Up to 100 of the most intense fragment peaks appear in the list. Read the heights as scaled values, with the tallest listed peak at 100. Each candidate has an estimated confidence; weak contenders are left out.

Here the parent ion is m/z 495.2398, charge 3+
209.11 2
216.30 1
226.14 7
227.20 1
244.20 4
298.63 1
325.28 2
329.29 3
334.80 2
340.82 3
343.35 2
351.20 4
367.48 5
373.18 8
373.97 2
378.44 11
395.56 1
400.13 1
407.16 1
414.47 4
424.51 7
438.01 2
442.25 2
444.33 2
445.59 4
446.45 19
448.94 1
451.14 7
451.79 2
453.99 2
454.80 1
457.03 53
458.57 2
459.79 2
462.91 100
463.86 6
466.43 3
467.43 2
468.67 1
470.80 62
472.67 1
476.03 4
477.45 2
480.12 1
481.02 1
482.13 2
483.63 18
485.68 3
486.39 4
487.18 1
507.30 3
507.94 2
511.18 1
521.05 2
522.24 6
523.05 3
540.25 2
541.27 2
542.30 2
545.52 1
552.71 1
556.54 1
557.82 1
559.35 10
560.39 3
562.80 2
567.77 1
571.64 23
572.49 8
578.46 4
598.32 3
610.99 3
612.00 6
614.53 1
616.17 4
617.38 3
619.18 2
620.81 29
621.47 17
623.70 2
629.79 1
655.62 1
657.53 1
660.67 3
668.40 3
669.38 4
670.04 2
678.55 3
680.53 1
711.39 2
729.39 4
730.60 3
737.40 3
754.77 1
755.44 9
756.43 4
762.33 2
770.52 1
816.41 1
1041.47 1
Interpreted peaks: 373.18 = y3 +PEK, 668.40 = y5 +KS[+79.9663], 755.44 = y6 +S, 378.44 = y6++, 571.64 = y10++, 620.81 = y11++ +V, 457.03 = y12+++ +K, 244.20 = b2 +DK, 343.35 = b3 +V, 559.35 = b5 +TD, 729.39 = b7 +GI, 669.38 = b12++, 442.25 = y4-H3PO4, 737.40 = y6-H2O, 329.29 = y6-H3PO4++, 226.14 = b2-H2O, 598.32 = b6-H2O, 507.30 = b10-H3PO4++, 462.91 = p-H3PO4+++, 560.39 = b5 isotope, 756.43 = y6 isotope
ID: DKVTDGISKS[+79.9663]PEK (firm, 99%)
PTMs: phosphorylation on S10 | Calculated mass: 1482.6967 Da | Precursor error: +0.6 ppm | Backbone bonds with an ion: 8 of 12 | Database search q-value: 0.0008 | From protein: Microtubule-associated protein 2 (Map2, P20357) | Location: 1530-1542 | Taxon: Mus musculus | Residues whose order the peaks leave open: T4-D5, G6-I7, K9-S10, P11-E12

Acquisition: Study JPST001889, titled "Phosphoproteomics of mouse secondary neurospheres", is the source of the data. Species sampled: Mus musculus. Sample details: material: secondary neurospheres (neural stem cells). The enzyme used for digestion was trypsin. Instrument used: LTQ Orbitrap. Fragment m/z values are accurate only to about 0.5.